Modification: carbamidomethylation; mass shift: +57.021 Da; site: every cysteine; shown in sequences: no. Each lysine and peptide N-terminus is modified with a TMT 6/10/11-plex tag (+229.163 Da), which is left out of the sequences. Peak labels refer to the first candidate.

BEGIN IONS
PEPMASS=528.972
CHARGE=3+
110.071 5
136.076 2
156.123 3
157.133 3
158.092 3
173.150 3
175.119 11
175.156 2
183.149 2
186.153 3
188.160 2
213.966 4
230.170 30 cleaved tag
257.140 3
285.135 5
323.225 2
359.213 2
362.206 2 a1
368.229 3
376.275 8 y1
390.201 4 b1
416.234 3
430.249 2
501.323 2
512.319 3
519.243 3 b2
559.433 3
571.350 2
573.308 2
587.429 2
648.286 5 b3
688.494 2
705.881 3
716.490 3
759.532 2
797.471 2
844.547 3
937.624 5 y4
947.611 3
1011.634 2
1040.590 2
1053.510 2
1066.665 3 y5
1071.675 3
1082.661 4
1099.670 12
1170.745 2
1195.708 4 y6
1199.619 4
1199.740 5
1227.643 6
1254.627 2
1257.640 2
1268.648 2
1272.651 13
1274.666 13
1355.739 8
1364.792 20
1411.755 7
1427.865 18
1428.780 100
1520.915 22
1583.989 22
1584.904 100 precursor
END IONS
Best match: CEEFGKK
Est. probability: 50%
Other contenders: something else (confidence 50%)
Measured neutral mass: 1583.894 Da

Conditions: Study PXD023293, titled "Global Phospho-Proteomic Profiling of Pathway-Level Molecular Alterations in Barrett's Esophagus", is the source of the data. The sample material stems from Homo sapiens. Recorded for this sample: material: esophageal biopsy; multiplexed: Barrett's esophagus, paired adjacent normal and non-Barrett's control biopsies. Proteolysis was carried out with trypsin. Source instrument: Q Exactive HF-X. Processing: isotope clusters collapsed and converted to charge 1; other peaks left as measured.